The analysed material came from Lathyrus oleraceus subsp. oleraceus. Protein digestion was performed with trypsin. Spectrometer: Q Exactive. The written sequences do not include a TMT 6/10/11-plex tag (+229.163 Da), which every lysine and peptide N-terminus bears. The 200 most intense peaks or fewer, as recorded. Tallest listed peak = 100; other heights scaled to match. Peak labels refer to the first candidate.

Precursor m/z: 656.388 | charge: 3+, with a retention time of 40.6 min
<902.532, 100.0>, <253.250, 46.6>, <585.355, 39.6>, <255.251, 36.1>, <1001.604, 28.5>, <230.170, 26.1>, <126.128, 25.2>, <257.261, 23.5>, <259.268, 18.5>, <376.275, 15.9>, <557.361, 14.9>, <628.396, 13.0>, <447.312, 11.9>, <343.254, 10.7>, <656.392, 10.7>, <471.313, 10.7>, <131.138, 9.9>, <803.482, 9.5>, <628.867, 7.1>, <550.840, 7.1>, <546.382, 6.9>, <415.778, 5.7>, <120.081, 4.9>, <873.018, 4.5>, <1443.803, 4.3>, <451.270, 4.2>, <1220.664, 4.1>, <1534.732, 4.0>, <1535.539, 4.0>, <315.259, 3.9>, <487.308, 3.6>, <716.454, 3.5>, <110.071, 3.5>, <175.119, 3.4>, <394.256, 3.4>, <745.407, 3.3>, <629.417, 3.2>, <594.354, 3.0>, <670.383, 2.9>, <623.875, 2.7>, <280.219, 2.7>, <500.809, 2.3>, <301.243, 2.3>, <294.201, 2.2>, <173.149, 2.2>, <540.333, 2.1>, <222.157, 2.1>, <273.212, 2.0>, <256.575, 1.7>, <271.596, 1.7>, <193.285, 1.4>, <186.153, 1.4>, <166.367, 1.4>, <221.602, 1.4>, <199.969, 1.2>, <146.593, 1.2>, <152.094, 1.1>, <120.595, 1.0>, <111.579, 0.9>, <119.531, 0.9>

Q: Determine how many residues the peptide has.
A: The peptide has 12 residues.

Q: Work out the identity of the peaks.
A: reporter 126.13, reporter 131.14, whole tag 230.17, y1+ 376.28, b3++ 394.26, y2+ 447.31, y3+ 546.38, b6++ 550.84, b7-H2O++ 585.36, b7++ 594.35, b8-H2O++ 628.87, y4-CH4SO+ 629.42, y5-CH4SO+ 716.45, y6-CH4SO+ 803.48, b4+ 902.53, b5+ 1001.60

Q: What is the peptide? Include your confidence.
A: KAEDVVSSM(ox)VAK [near certain, 99%]

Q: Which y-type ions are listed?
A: y1, y2 and y3.